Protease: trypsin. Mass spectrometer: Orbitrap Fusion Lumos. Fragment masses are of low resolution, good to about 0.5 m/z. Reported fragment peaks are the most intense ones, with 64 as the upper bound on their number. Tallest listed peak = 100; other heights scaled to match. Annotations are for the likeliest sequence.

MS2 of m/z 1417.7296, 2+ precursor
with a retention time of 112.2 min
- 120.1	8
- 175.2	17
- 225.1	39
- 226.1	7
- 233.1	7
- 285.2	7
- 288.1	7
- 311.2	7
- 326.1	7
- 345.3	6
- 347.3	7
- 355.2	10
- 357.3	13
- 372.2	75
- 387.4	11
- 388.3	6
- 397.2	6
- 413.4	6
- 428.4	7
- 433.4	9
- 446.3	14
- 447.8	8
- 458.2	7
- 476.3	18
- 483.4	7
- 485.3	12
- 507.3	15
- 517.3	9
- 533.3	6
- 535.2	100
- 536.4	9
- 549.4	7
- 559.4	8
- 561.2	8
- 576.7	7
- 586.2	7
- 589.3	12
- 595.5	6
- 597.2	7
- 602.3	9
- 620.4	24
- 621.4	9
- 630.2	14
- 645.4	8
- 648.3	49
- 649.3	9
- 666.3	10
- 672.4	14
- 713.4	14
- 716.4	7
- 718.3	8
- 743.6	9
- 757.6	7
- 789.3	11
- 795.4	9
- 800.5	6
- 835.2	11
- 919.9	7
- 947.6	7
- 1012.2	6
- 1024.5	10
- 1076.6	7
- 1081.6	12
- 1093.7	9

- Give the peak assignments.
  535.2 = b4; 372.2 = b3; 648.3 = b5; 225.1 = b2; 620.4 = a5; 175.2 = y1; 507.3 = a4; 630.2 = b5-H2O; 713.4 = y6; 485.3 = y4-NH3; 387.4 = y3; 649.3 = b5 iso1; 517.3 = b4-H2O; 1093.7 = b9; 536.4 = b4 iso1; 120.1 = Imm-F; 288.1 = y2; 800.5 = y7

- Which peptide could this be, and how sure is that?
  SHFYIPGYQLLAGPLTEFSPNDVLR (prob. 99%)